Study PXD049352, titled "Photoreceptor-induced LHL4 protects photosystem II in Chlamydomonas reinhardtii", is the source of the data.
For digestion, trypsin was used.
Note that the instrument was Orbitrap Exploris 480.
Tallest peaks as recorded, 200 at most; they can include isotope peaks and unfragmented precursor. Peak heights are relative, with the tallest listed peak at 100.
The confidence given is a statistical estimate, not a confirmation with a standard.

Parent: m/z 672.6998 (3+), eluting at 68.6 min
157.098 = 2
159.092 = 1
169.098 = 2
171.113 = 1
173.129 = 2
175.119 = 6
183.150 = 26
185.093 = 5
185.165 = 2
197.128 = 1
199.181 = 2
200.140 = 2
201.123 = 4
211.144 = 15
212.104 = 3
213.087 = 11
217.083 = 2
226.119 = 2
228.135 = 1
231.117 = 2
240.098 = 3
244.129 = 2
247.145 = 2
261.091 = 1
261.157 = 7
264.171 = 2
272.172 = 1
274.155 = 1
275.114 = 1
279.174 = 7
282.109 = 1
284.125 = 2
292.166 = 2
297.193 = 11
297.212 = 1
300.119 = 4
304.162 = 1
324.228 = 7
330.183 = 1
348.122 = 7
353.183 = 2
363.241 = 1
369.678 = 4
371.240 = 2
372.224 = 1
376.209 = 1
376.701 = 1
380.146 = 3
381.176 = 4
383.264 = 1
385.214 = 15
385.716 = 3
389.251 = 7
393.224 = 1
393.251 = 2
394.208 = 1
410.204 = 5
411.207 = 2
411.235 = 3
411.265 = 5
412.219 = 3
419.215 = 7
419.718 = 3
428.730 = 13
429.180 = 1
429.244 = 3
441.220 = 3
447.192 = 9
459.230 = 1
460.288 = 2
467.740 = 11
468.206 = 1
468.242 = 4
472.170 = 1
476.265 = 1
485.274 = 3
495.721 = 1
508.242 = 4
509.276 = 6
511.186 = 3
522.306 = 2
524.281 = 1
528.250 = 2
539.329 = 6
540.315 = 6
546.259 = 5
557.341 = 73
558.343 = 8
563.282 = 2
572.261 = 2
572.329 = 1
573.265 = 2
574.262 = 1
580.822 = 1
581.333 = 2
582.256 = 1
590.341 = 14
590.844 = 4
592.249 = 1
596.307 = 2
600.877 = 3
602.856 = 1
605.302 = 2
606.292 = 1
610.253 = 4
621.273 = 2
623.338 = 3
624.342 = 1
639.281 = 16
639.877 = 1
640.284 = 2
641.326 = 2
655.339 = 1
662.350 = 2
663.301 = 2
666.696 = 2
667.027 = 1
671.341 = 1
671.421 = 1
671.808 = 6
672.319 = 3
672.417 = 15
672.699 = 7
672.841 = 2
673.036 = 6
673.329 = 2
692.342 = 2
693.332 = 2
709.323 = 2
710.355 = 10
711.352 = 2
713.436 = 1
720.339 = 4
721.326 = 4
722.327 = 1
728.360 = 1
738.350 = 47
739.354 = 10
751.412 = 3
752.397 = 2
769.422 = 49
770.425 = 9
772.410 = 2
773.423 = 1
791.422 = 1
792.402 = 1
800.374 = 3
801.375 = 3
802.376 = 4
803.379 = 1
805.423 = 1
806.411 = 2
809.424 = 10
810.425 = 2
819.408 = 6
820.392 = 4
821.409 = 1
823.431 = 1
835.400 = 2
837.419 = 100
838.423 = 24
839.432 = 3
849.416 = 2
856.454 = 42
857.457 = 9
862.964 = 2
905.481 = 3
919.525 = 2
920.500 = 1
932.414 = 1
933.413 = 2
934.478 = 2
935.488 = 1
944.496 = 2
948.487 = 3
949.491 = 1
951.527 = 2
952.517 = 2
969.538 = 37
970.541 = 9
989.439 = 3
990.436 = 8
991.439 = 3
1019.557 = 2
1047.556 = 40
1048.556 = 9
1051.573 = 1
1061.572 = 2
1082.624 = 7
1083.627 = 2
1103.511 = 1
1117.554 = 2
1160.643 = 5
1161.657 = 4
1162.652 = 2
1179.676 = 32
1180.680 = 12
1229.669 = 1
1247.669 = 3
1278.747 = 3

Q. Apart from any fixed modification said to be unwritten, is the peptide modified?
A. No, none.

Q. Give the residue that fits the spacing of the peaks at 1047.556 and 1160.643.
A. For a gap of 113.087, the match is leucine or isoleucine (L/I), with residue mass 113.084.

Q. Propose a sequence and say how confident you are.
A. KYSEMVVPILSPDPAKNK 99%

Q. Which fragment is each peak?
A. internal-SP-CO = 157.098, internal-PA = 169.098, internal-LS-CO = 173.129, internal-PI-CO = 183.150, internal-SP = 185.093, internal-VP = 197.128, internal-AK = 200.140, internal-LS = 201.123, internal-PI = 211.144, internal-PD = 213.087, internal-SE = 217.083, internal-MV = 231.117, y2-NH3+ = 244.129, internal-EM = 261.091, y2+ = 261.157, a2+ = 264.171, b2-H2O+ = 274.155, y5++ = 279.174, internal-SPD-H2O = 282.109, internal-DPA = 284.125, b2+ = 292.166, internal-PAK = 297.193, internal-SPD = 300.119, internal-PIL = 324.228, internal-MVV = 330.183, internal-SEM = 348.122, b6++ = 369.678, y3-H2O+ = 371.240, y3-NH3+ = 372.224, y7-H2O++ = 376.209, y7-NH3++ = 376.701, internal-YSE = 380.146, internal-PDPA = 381.176, y7++ = 385.214, y7++ 13C = 385.716, y3+ = 389.251, b7-H2O++ = 410.204, internal-PAKN = 411.235, internal-DPAK = 412.219, b7++ = 419.215, b7++ 13C = 419.718, y8++ = 428.730, internal-SEMV = 447.192, b8-NH3++ = 459.230, y4+ = 460.288, b8++ = 467.740, b8++ 13C = 468.242, y9-H2O++ = 476.265, y9++ = 485.274, b4+ = 508.242, internal-PDPAK = 509.276, internal-YSEM = 511.186, b9++ = 524.281, y5-NH3+ = 540.315, y5+ = 557.341, y5+ 13C = 558.343, b10++ = 580.822, y11-H2O++ = 581.333, y11++ = 590.341, y11++ 13C = 590.844, b5-H2O+ = 621.273, internal-PILSPD = 623.338, internal-PILSPD 13C = 624.342, b5+ = 639.281, y12++ = 639.877, b5+ 13C = 640.284, y6-NH3+ = 655.339, precursor-H2O+++ = 666.696, precursor-H2O+++ 13C = 667.027, precursor+++ = 672.699, precursor+++ 13C = 673.036, a6+ = 710.355, a6+ 13C = 711.352, b6-H2O+ = 720.339, b6-NH3+ = 721.326, b6-NH3+ 13C = 722.327, b6+ = 738.350, b6+ 13C = 739.354, y7-H2O+ = 751.412, y7-NH3+ = 752.397, y7+ = 769.422, y7+ 13C = 770.425, b15-H2O++ = 805.423, a7+ = 809.424, a7+ 13C = 810.425, b7-H2O+ = 819.408, b7-NH3+ = 820.392, b7+ = 837.419, b7+ 13C = 838.423, b7+ 13C2 = 839.432, y8+ = 856.454, y8+ 13C = 857.457, y16++ = 862.964, b8+ = 934.478, b8+ 13C = 935.488, y17++ = 944.496, y9-H2O+ = 951.527, y9-NH3+ = 952.517, y9+ = 969.538, y9+ 13C = 970.541, a9+ = 1019.557, b9+ = 1047.556, b9+ 13C = 1048.556, y10+ = 1082.624, y10+ 13C = 1083.627, b10+ = 1160.643, y11+ = 1179.676, y11+ 13C = 1180.680, b11-H2O+ = 1229.669, b11+ = 1247.669, y12+ = 1278.747